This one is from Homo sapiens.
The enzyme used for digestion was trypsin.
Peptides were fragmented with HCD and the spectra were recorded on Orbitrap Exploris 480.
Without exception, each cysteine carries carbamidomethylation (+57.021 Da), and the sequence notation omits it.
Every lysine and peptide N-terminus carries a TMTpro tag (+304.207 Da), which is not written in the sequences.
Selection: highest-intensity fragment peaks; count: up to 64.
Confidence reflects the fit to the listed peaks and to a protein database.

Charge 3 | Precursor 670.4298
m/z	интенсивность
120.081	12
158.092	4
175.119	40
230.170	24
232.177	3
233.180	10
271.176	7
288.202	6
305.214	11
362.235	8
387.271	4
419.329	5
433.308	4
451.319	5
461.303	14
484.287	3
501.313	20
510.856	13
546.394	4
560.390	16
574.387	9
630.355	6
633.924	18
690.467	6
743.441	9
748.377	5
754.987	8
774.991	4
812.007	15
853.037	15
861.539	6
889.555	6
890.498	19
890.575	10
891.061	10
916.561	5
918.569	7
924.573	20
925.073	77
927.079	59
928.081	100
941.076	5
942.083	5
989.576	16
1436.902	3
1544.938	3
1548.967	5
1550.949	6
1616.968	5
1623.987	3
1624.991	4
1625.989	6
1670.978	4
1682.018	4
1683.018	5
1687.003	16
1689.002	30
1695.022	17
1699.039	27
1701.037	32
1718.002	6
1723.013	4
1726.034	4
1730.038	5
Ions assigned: none made
Call: no confident match